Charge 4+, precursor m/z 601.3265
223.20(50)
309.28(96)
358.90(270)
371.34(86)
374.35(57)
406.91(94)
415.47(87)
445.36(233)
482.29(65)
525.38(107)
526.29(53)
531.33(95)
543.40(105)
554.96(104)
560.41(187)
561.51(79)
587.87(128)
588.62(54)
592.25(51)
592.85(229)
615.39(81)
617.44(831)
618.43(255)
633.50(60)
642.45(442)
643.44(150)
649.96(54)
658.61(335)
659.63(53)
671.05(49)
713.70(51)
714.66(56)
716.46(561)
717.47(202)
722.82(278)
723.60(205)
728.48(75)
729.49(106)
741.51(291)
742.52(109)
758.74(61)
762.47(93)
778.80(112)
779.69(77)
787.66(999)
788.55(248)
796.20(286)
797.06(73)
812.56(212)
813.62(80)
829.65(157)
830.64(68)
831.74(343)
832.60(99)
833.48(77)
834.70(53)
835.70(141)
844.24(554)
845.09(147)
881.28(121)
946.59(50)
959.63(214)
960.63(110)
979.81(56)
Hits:
#1 RTTPSVVAFKNNEEIVGDAAKR	almost certain, 99%
Molecular formula: C103H172N32O34; Monoisotopic mass: 2401.2714 Da; Intensity explained: 75%; Protein: Chaperone protein DnaK (dnaK, Q4A8U5); Organism: Mesomycoplasma hyopneumoniae; Measured neutral mass: 2401.277 Da; Residues the ladder does not order: R1-S5, K10-E14, A20-R22
Matched peaks:
223.20(50) <y4++>
309.28(96) <y6++>
358.90(270) <y7++>
371.34(86) <b7++>
374.35(57) <y3+>
406.91(94) <b8++>
415.47(87) <y8++>
445.36(233) <y4+>
482.29(65) <unassigned>
525.38(107) <unassigned>
526.29(53) <unassigned>
531.33(95) <y14+++>
543.40(105) <b5+>
554.96(104) <y15+++>
560.41(187) <y5+>
561.51(79) <y5+ isotope>
587.87(128) <unassigned>
588.62(54) <unassigned>
592.25(51) <unassigned>
592.85(229) <unassigned>
615.39(81) <unassigned>
617.44(831) <y6+>
618.43(255) <y6+ isotope>
633.50(60) <unassigned>
642.45(442) <b6+>
643.44(150) <b6+ isotope>
649.96(54) <unassigned>
658.61(335) <y12++ or b12++>
659.63(53) <unassigned>
671.05(49) <unassigned>
713.70(51) <unassigned>
714.66(56) <unassigned>
716.46(561) <y7+>
717.47(202) <y7+ isotope>
722.82(278) <b13++ or y13++>
723.60(205) <unassigned>
728.48(75) <unassigned>
729.49(106) <unassigned>
741.51(291) <b7+>
742.52(109) <b7+ isotope>
758.74(61) <unassigned>
762.47(93) <unassigned>
778.80(112) <unassigned>
779.69(77) <unassigned>
787.66(999) <b14++>
788.55(248) <unassigned>
796.20(286) <y14++>
797.06(73) <unassigned>
812.56(212) <b8+>
813.62(80) <b8+ isotope>
829.65(157) <y8+>
830.64(68) <y8+ isotope>
831.74(343) <y15++>
832.60(99) <unassigned>
833.48(77) <unassigned>
834.70(53) <unassigned>
835.70(141) <unassigned>
844.24(554) <b15++>
845.09(147) <unassigned>
881.28(121) <y16++>
946.59(50) <unassigned>
959.63(214) <b9+>
960.63(110) <b9+ isotope>
979.81(56) <b18++>

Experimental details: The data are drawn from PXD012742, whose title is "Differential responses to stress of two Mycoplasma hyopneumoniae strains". Organisms in this study: Mesomycoplasma hyopneumoniae J and Mesomycoplasma hyopneumoniae 7448. Recorded for this sample: strain: 7448; treatment: control (no stress). Enzymatic digestion was performed using trypsin. Measured on LTQ Orbitrap Elite (CID). The fragment scans are low resolution (about ±0.5 m/z).